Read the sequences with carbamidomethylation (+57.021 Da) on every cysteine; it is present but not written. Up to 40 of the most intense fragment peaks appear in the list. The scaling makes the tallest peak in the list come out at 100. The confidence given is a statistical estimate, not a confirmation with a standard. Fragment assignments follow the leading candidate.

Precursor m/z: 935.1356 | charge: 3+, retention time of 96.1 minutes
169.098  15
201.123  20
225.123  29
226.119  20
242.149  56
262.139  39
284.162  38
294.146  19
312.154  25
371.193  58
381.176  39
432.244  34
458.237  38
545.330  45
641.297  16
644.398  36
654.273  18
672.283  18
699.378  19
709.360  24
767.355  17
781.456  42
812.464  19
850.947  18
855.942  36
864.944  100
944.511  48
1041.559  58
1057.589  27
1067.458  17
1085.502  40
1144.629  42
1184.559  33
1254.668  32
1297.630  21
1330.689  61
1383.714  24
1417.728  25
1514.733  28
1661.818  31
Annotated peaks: 458.24 (y4), 699.38 (y6 +LQ), 812.46 (y7 +L), 1041.56 (y9 +TQ), 1254.67 (y11 +NV), 1383.71 (y12 +E), 1661.82 (y14 +FM), 242.15 (b2 +LQ), 371.19 (b3 +E), 225.12 (b2-NH3)
Suggested sequence: LQELTGSEGQVFMENVTQLLQSSHK, probability 90%
Mods: none
Molecular formula: C120H195N33O42S
Precursor mass error: -0.3 ppm
Bond coverage: 9 of 24
Organism: Mus musculus
Order taken from the database: L1-Q2, L4-V11, F12-M13, N15-V16, T17-Q18, L20-Q21, S22-K25

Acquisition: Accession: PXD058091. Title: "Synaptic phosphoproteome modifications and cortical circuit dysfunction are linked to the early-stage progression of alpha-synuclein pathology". The specimen is from Mus musculus. Conditions of this sample: strain: C57; material: sensorimotor cortex homogenate; treatment: alpha-synuclein preformed fibrils; time: 3 months post-injection; extract: phosphopeptide enrichment (PolyMAC). Proteins were subjected to digestion with trypsin. Mass spectrometer Orbitrap Fusion Lumos, fragmentation HCD.